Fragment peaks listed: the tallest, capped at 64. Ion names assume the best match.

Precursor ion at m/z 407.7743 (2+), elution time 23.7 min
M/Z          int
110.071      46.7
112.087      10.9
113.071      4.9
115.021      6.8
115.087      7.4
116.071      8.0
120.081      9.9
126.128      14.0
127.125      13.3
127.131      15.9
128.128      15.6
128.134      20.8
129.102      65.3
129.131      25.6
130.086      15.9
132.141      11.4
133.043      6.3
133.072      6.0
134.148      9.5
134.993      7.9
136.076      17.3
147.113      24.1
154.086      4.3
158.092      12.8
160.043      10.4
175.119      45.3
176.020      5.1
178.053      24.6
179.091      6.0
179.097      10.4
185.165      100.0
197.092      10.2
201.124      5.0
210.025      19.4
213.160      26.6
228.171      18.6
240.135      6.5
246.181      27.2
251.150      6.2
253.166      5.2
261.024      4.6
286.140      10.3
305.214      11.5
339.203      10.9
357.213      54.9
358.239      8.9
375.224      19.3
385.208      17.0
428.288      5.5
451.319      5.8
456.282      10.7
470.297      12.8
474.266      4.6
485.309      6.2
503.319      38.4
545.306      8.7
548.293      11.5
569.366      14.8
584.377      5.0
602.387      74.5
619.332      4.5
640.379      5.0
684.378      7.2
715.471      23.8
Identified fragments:
147.113 → y1
246.181 → y2
375.224 → y3
503.319 → y4
602.387 → y5
715.471 → y6
358.239 → y6^2
213.160 → b2
569.366 → b5
129.102 → y1-H2O
130.086 → y1-NH3
228.171 → y2-H2O
357.213 → y3-H2O
485.309 → y4-H2O
584.377 → y5-H2O
185.165 → a2
456.282 → VKEV internal
470.297 → IVKE internal
Interpretation: VIVKEVK
How sure: confident, 99%
Modified residues: none
Share of listed intensity explained: 50%
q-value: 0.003
From protein: Envoplakin (Evpl, Q9D952)
Position in protein: 1135-1141
Species: Mus musculus
Precursor neutral mass: 813.534 Da

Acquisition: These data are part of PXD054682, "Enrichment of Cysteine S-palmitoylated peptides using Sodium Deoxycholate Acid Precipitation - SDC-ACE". Organisms in this study: Acyrthosiphon pisum and Mus musculus. Sample details: material: tissue membrane protein fraction (pooled TMT mix of six tissues); tmt channels: kidney, heart, brain, liver, brown adipose tissue, white adipose tissue (2 replicates each), tissue mixture; extract: SDC-ACE enriched de-palmitoylated peptides; method: TMTpro labelling, high pH RP fractionation, Orbitrap Exploris 480, HCD; fraction: high pH fraction 03. Digestion enzyme: trypsin. Fragmented using HCD.